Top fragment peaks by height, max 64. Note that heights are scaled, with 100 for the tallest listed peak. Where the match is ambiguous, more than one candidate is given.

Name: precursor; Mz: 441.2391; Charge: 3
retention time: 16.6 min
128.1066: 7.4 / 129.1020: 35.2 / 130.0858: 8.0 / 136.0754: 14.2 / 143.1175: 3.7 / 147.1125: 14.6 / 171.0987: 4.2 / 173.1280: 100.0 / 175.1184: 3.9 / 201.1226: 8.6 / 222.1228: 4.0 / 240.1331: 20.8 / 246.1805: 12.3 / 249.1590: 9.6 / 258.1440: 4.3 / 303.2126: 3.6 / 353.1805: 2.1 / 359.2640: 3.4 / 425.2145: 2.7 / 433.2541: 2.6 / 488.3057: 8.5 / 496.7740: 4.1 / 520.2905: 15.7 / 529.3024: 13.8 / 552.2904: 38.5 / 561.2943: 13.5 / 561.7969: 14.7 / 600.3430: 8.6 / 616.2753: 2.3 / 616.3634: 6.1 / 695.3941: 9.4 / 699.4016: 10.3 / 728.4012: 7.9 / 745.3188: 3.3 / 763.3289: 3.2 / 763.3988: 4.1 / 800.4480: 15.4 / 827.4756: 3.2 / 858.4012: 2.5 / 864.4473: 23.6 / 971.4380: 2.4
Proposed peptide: SIEKTM(ox)QEIVK (prob. 99%)
Mods: oxidation on M6
Error: -0.3 ppm
Intensity explained: 73%
Backbone bonds with an ion: 9 of 10
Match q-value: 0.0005
Stretches of unproven order: S1-I2
Interpreted peaks:
147.1125: y1
246.1805: y2
359.2640: y3
488.3057: y4
616.3634: y5
763.3988: y6
864.4473: y7
496.7740: y8^2+
561.2943: y9^2+
201.1226: b2
129.1020: y1-H2O
130.0858: y1-NH3
699.4016: y6-CH4SO
800.4480: y7-CH4SO
552.2904: y9-H2O^2+
173.1280: a2
240.1331: internal EK-H2O
258.1440: internal EK
561.7969: y9^2+ iso1

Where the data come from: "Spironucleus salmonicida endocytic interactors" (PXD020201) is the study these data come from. The sample under study is from Spironucleus salmonicida. Conditions of this sample: extract: native anti-HA co-immunoprecipitation eluate. Digestion was done with trypsin. MS instrument: Orbitrap Fusion Lumos.